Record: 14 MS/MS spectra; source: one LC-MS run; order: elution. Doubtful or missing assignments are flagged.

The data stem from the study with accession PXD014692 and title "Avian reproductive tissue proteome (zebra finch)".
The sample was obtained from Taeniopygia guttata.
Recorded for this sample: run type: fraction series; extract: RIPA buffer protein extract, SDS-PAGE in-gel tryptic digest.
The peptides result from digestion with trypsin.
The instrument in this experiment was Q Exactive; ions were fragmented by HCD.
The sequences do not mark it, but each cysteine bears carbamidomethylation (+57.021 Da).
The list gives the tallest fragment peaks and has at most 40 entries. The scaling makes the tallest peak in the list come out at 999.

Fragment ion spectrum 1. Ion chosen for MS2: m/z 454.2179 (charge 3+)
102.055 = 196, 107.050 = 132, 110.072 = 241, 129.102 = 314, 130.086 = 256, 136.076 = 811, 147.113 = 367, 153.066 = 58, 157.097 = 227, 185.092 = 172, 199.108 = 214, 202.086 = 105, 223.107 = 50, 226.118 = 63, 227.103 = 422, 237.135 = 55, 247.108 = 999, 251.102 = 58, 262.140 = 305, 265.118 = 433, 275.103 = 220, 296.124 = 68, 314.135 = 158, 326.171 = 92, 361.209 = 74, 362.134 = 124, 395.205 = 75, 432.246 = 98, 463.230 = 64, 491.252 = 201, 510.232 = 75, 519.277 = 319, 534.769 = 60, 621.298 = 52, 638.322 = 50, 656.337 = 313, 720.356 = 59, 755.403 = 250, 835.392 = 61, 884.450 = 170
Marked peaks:
- imm. Y, 136.076
- a2, 265.118
- int. PE, 227.103
- y1, 147.113
- y5, 519.277
- y1-H2O, 129.102
- y6, 656.337
- y2, 262.140
- y1-NH3, 130.086
- y7, 755.403
- imm. H, 110.072
- int. SP-CO, 157.097
- b2-H2O, 275.103
- int. PE-CO, 199.108
- y9²⁺, 491.252
- a1, 102.055
- int. SP, 185.092
- y8, 884.450
- int. SPE, 314.135
- b3-H2O, 362.134
- y4, 432.246
- int. PEV, 326.171
- int. VHSA, 395.205
- y3, 361.209
- int. SPE-H2O, 296.124
- int. PEVH, 463.230
- y10²⁺, 534.769
- int. YS, 251.102
- int. VH, 237.135
- int. PEVHSA, 621.298
- y6-H2O, 638.322
- int. YS-CO, 223.107
Suggested sequence: EYSPEVHSAVDK (99%)
Elemental formula: C59H89N15O22; Calculated mass: 1359.6307 Da

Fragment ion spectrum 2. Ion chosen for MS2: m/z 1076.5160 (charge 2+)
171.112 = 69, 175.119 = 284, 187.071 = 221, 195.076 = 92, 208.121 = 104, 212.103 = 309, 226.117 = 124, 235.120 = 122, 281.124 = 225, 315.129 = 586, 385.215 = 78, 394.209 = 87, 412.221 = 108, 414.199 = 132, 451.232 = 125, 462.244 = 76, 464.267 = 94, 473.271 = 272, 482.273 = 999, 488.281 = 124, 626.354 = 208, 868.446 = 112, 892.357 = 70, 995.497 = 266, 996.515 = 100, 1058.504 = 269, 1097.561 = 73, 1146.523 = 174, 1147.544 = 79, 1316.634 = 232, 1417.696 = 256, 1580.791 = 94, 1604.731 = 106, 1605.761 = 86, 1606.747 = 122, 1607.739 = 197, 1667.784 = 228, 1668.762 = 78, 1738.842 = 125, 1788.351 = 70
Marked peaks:
- y4, 482.273
- b3, 315.129
- y13, 1417.696
- y12, 1316.634
- y15, 1667.784
- b2, 187.071
- y10, 1146.523
- b4, 414.199
- y16, 1738.842
- int. PH, 235.120
- y8, 868.446
- y4-H2O, 464.267
- y3, 385.215
- int. VA, 171.112
Suggested sequence: DAQVASYTGIYDTEGVPHTK (99%)
Elemental formula: C94H142N24O34; Calculated mass: 2151.0120 Da

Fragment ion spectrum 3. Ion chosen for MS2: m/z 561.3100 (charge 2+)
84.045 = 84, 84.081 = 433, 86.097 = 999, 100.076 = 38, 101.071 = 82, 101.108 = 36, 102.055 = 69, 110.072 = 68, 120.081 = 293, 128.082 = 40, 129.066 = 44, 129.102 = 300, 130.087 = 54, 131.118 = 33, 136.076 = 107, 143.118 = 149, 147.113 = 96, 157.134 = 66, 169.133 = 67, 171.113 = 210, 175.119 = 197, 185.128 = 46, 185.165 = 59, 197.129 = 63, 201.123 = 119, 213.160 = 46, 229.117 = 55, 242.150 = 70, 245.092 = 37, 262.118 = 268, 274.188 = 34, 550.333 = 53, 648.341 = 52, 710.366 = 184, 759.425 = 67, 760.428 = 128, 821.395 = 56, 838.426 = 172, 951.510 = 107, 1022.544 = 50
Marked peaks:
- imm. L/I, 86.097
- b2, 171.113
- y1, 175.119
- y5, 710.366
- y6, 838.426
- a2, 143.118
- y7, 951.510
- imm. Y, 136.076
- imm. Q-NH3, 84.045
- imm. Q, 101.071
- int. IQ, 242.150
- int. AI-CO, 157.134
- int. LV-CO, 185.165
- y6-NH3, 821.395
- y4, 550.333
- y8, 1022.544
- int. LV, 213.160
- int. AI, 185.128
- y2, 274.188
Suggested sequence: VAIQCYLVR (99%)
Elemental formula: C50H84N14O13S; Calculated mass: 1120.6063 Da

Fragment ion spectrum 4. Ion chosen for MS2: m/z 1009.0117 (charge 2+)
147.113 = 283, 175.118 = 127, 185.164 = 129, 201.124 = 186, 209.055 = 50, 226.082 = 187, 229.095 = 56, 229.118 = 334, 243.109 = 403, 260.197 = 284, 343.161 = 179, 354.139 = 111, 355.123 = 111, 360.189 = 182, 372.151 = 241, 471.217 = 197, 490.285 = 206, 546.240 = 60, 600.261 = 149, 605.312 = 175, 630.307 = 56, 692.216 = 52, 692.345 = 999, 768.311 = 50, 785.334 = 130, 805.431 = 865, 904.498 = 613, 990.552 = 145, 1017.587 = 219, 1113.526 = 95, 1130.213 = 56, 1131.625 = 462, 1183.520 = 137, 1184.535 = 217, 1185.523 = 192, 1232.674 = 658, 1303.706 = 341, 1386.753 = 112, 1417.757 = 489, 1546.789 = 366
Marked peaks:
- y6, 692.345
- y7, 805.431
- y11, 1232.674
- y8, 904.498
- y13, 1417.757
- y10, 1131.625
- int. NQ, 243.109
- y14, 1546.789
- y12, 1303.706
- b2, 229.118
- y2, 260.197
- y1, 147.113
- int. ENQ, 372.151
- y9, 1017.587
- y4, 490.285
- b4, 471.217
- a2, 201.124
- b3, 343.161
- y5, 605.312
- b5, 600.261
- b7, 785.334
- int. ENQ-H2O, 354.139
- b10, 1113.526
- b7-NH3, 768.311
Suggested sequence: VENQENATNLVISDTELK (99%)
Elemental formula: C84H141N23O34; Calculated mass: 2016.0011 Da

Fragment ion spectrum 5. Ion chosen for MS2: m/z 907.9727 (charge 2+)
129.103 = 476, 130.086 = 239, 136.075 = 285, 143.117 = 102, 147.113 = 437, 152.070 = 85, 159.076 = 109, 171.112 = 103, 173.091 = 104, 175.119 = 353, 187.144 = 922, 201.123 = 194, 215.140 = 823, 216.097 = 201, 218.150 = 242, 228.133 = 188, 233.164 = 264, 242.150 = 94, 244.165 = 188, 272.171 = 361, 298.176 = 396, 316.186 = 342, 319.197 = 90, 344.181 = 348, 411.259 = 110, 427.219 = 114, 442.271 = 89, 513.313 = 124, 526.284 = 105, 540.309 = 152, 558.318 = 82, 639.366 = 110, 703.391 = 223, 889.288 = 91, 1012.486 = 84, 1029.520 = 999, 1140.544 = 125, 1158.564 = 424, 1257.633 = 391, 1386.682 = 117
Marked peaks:
- y9, 1029.520
- a2, 187.144
- b2, 215.140
- y1-H2O, 129.103
- y1, 147.113
- y10, 1158.564
- b3-H2O, 298.176
- y11, 1257.633
- int. TLE, 344.181
- b3, 316.186
- y1-NH3, 130.086
- y6, 703.391
- b5-H2O, 540.309
- y10-H2O, 1140.544
- y12, 1386.682
- b6-H2O, 639.366
- b4-H2O, 411.259
- y9-NH3, 1012.486
- b5, 558.318
Suggested sequence: TITLEVEPNDTIENVK (99%)
Elemental formula: C78H131N19O30; Calculated mass: 1813.9309 Da

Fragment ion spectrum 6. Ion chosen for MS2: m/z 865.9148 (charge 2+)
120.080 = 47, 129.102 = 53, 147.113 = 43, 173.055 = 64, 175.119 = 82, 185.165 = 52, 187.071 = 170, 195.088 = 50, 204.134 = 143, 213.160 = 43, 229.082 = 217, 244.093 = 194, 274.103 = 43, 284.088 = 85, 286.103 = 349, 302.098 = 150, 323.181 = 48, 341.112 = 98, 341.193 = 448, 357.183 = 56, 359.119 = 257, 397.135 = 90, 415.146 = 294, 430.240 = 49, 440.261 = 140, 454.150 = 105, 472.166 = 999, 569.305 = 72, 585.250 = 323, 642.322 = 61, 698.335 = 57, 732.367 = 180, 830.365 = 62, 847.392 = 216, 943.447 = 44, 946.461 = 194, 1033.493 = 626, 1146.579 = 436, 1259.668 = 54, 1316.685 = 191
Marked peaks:
- b5, 472.166
- y9, 1033.493
- y3, 341.193
- y10, 1146.579
- b3, 286.103
- b6, 585.250
- b4, 415.146
- int. DGEG, 359.119
- b2, 229.082
- y7, 847.392
- y8, 946.461
- int. GEG, 244.093
- y12, 1316.685
- y6, 732.367
- int. GE, 187.071
- int. DGE, 302.098
- y2, 204.134
- y4, 440.261
- b4-H2O, 397.135
- int. DGE-H2O, 284.088
- y5, 569.305
- int. DG, 173.055
- y7-NH3, 830.365
- b7, 698.335
- y11, 1259.668
- y1-H2O, 129.102
- int. HG, 195.088
- y3-H2O, 323.181
- y1, 147.113
Suggested sequence: (ac)-ADGEGLLSVDYEVHGK (99%)
Elemental formula: C75H115N19O28; Calculated mass: 1729.8159 Da

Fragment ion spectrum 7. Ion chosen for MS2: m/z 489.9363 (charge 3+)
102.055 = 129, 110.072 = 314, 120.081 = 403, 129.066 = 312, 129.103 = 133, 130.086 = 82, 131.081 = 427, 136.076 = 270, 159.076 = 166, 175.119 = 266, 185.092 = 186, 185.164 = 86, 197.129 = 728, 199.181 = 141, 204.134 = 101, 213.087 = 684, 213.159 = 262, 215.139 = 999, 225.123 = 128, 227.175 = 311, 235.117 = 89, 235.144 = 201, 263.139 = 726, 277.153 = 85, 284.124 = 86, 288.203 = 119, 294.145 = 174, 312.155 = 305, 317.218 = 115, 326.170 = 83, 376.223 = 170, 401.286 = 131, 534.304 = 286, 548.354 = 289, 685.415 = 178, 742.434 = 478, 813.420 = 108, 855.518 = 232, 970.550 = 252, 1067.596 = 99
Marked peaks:
- a2, 215.139
- int. PD, 213.087
- y6, 742.434
- int. SA-CO, 131.081
- imm. F, 120.081
- imm. H, 110.072
- int. LL, 227.175
- b3-H2O, 312.155
- y4, 548.354
- y9²⁺, 534.304
- y1, 175.119
- y8, 970.550
- y7, 855.518
- int. PD-CO, 185.092
- y5, 685.415
- int. SA, 159.076
- int. LL-CO, 199.181
- y3, 401.286
- a1, 102.055
- b2-H2O, 225.123
- y2, 288.203
- y9, 1067.596
- int. APD, 284.124
- int. PDL, 326.170
Suggested sequence: EISAPDLGHFLLR (99%)
Elemental formula: C67H106N18O19; Calculated mass: 1466.7882 Da

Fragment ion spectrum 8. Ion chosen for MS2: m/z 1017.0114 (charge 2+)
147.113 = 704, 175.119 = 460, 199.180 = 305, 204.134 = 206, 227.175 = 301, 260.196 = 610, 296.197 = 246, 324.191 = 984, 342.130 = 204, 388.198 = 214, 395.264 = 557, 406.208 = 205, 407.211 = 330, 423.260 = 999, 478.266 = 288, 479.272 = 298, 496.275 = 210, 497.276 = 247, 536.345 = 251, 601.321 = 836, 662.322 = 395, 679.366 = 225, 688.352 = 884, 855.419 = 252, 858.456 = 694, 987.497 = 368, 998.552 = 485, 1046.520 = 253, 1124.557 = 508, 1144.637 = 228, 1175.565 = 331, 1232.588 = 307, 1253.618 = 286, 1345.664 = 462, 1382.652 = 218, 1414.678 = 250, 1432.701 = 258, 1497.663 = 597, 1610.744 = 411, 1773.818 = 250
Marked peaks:
- b4, 423.260
- b3, 324.191
- y6, 688.352
- y5, 601.321
- y1, 147.113
- y8, 858.456
- y2, 260.196
- y13, 1497.663
- a4, 395.264
- y10, 1124.557
- b12, 1345.664
- y14, 1610.744
- y9, 987.497
- b10, 1175.565
- b11, 1232.588
- y11, 1253.618
- b13, 1432.701
- b9, 1046.520
- y15²⁺, 855.419
- b5, 536.345
- b13-H2O, 1414.678
- b16, 1773.818
- a3, 296.197
- y12, 1382.652
- int. PDE, 342.130
Suggested sequence: (pyro)-QLVVLDEEHEGISPDELK (99%)
Elemental formula: C89H141N21O33; Calculated mass: 2032.0001 Da

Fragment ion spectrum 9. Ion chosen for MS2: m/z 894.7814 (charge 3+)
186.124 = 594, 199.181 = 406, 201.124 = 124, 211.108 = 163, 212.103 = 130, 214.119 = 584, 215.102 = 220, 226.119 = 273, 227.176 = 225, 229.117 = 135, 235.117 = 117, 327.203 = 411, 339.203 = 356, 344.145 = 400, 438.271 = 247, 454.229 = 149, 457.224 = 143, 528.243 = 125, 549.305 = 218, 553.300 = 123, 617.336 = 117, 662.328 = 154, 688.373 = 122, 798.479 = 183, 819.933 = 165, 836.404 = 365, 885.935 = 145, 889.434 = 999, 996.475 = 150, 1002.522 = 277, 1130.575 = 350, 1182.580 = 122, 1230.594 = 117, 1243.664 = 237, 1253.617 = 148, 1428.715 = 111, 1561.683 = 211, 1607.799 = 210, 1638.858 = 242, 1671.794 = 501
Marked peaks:
- b3, 344.145
- y15, 1638.858
- y7, 798.479
- y15²⁺, 819.933
- b2-H2O, 211.108
- b4, 457.224
- b2, 229.117
- a2, 201.124
- y13, 1428.715
Suggested sequence: (ac)-SVDLEETDLPLAETEEAPLSPEKK (90%)
Elemental formula: C116H188N26O46; Calculated mass: 2681.3171 Da

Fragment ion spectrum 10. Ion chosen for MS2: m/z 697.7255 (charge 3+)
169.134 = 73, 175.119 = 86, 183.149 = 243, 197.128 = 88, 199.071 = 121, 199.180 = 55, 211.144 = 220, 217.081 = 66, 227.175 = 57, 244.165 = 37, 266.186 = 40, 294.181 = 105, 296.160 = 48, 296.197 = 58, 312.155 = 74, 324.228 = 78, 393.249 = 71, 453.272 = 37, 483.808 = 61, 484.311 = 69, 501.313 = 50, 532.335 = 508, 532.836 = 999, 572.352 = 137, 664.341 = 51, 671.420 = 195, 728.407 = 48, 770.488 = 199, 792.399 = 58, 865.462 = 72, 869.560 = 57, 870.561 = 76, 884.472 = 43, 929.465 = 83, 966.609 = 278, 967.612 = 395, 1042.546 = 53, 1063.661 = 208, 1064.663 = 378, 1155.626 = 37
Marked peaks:
- a2, 183.149
- b2, 211.144
- y1, 175.119
- y8, 929.465
- b3, 324.228
- y8-CH4SO, 865.462
- y7, 792.399
- y9, 1042.546
- y6, 664.341
- y7-CH4SO, 728.407
- y16²⁺, 884.472
- y10, 1155.626
Suggested sequence: LPILEVDGVIIHQSLAM(ox)AR (90%)
Elemental formula: C93H159N25O27S; Calculated mass: 2090.1558 Da
Probable second peptide in the scan: ESLPPVVVAAAALR/2 at m/z 696.91, with b2 217.081, y5 501.313, y6 572.352, y7 671.420, y8 770.488, y9 869.560, y10 966.609, y11 1063.661

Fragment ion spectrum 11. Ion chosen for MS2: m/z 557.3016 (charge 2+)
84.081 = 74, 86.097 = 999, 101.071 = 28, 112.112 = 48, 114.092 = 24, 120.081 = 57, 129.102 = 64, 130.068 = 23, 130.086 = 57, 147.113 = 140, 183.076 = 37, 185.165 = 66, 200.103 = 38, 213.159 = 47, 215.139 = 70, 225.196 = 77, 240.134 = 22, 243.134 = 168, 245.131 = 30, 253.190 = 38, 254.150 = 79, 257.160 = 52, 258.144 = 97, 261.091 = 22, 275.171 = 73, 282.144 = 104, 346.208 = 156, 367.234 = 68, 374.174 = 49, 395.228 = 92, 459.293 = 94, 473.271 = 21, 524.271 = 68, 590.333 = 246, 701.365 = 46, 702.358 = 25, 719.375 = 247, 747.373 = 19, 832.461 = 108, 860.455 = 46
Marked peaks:
- imm. L/I, 86.097
- y6, 719.375
- y5, 590.333
- int. LE, 243.134
- y3, 346.208
- y1, 147.113
- y7, 832.461
- b3, 282.144
- y2-NH3, 258.144
- y4, 459.293
- b4, 395.228
- a3, 254.150
- imm. K-NH3, 84.081
- y2, 275.171
- int. LE-CO, 215.139
- a4, 367.234
- b5, 524.271
- int. VL-CO, 185.165
- y1-H2O, 129.102
- y1-NH3, 130.086
- y2-H2O, 257.160
- int. LEM, 374.174
- int. VL, 213.159
- y6-H2O, 701.365
- int. AQ, 200.103
- b2, 183.076
- int. ML, 245.131
- imm. Q, 101.071
- int. EM, 261.091
Suggested sequence: (pyro)-QAVLEMLAQK (99%)
Elemental formula: C49H84N12O15S; Calculated mass: 1112.5900 Da

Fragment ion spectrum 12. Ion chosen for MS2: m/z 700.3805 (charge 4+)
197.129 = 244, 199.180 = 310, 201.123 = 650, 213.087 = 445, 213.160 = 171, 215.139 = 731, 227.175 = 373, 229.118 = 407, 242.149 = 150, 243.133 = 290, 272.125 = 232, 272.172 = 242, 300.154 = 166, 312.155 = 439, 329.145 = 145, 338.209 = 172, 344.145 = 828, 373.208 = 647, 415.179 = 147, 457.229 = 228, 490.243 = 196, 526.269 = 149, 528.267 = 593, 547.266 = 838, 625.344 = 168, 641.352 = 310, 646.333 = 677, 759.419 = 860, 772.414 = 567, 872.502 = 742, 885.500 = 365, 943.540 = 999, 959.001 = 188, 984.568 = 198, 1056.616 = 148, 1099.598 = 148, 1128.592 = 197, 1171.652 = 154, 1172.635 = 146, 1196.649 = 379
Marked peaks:
- a2, 215.139
- y3, 373.208
- b2, 243.133
- y9, 1128.592
- y16²⁺, 959.001
- b3-H2O, 338.209
Suggested sequence: EILVGDVGVTVTDPFKHFVQMLPEK (60%) or none of these (40%)

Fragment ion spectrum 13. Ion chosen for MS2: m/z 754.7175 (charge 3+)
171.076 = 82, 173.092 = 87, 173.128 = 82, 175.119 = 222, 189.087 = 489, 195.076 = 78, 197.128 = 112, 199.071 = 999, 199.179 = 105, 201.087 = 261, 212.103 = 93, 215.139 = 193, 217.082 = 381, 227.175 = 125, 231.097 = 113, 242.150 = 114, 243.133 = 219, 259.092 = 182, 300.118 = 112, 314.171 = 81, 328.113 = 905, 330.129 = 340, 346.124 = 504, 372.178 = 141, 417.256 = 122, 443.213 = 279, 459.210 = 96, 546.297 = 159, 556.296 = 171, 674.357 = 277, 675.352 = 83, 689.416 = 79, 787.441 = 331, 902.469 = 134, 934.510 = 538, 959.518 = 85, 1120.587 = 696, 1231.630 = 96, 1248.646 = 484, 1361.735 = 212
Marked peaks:
- b2-H2O, 199.071
- b3-H2O, 328.113
- y8, 1120.587
- y7, 934.510
- b3, 346.124
- a2, 189.087
- y9, 1248.646
- b2, 217.082
- int. AEE, 330.129
- y6, 787.441
- int. ELAE, 443.213
- y5, 674.357
- int. AE, 201.087
- y1, 175.119
- int. EL, 243.133
- y10, 1361.735
- int. EL-CO, 215.139
- int. EE, 259.092
- y4, 546.297
- int. EEL, 372.178
- y14²⁺, 902.469
- int. LL, 227.175
- y3, 417.256
- int. LQ, 242.150
- int. TE, 231.097
- int. LL-CO, 199.179
- y9-NH3, 1231.630
- b4, 459.210
- int. AE-CO, 173.092
- int. ELA, 314.171
Suggested sequence: DTELAEELLQWFLQENKR (99%)
Elemental formula: C101H156N26O33; Calculated mass: 2261.1328 Da

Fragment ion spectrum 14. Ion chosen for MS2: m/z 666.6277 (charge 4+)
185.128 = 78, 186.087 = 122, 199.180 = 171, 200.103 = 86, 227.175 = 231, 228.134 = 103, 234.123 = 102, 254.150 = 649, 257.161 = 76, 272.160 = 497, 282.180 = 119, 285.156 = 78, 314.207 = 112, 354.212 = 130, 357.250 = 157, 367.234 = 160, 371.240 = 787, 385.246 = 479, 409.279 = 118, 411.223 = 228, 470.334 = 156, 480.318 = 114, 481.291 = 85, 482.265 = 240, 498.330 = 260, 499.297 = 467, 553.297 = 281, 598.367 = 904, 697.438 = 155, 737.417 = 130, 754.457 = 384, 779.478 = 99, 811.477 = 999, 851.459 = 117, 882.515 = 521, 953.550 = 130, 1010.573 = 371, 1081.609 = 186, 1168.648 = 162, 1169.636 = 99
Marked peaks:
- y8, 811.477
- y5, 598.367
- y3, 371.240
- b3-H2O, 254.150
- y9, 882.515
- b3, 272.160
- b4, 385.246
- y4, 499.297
- y7, 754.457
- y11, 1010.573
- int. PALEAA, 553.297
- b5, 498.330
- int. LL, 227.175
- int. PALE, 411.223
- y12, 1081.609
- int. LL-CO, 199.180
- y13, 1168.648
- b4-H2O, 367.234
- a4, 357.250
- a5, 470.334
- y6, 697.438
- y3-NH3, 354.212
- y10, 953.550
- int. AN, 186.087
- int. LPA, 282.180
- b5-H2O, 480.318
- int. SLL, 314.207
- int. VQ, 228.134
- int. AGA, 200.103
- y4-H2O, 481.291
- int. AL, 185.128
- int. AGGV, 285.156
- y2-NH3, 257.161
Suggested sequence: ASLLLPALEAALANFSAGAAGGVVQPVR (99%)
Elemental formula: C120H199N33O35; Calculated mass: 2662.4806 Da